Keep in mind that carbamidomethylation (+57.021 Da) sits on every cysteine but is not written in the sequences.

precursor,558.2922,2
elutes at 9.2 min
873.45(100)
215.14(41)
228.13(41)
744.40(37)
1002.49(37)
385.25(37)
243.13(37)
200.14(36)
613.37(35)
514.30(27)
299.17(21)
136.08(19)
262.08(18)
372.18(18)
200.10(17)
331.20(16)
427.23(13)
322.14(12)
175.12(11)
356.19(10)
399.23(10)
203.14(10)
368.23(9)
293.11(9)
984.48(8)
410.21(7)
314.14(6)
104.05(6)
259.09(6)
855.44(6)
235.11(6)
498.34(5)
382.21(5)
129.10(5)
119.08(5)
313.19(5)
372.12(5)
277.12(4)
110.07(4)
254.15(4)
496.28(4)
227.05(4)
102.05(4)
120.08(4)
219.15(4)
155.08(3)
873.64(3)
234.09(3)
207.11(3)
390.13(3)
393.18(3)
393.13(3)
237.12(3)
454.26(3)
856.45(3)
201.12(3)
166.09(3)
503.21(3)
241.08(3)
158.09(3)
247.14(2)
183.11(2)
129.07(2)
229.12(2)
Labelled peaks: y(1) +R at 175.12, y(3) +PL at 385.25, y(4) +E at 514.30, y(5) +V at 613.37, y(6) +M at 744.40, y(7) +E at 873.45, y(8) +E at 1002.49, b(2) +IE at 243.13, b(3) +E at 372.18, b(4) +M at 503.21, y(1)-NH3 at 158.09, y(3)-NH3 at 368.23, y(4)-H2O at 496.28, y(7)-H2O at 855.44, y(8)-H2O at 984.48, a(2) at 215.14, internal VE-CO at 201.12, internal VE at 229.12, internal EE-H2O at 241.08, internal EE at 259.09, internal EEM-H2O at 372.12, internal EEM at 390.13, imm E at 102.05, imm M at 104.05
Best match: IEEMVEPLR
Reliability: 99%
Other possibilities: none
Modifications: none; Formula: C48H82N12O16S; Theoretical neutral mass: 1114.5692 Da; Precursor mass error: +0.5 ppm; Cleavages seen: 7 of 8; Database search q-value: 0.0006

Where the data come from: Digestion: trypsin. The experiment used Orbitrap Fusion Lumos as its mass spectrometer.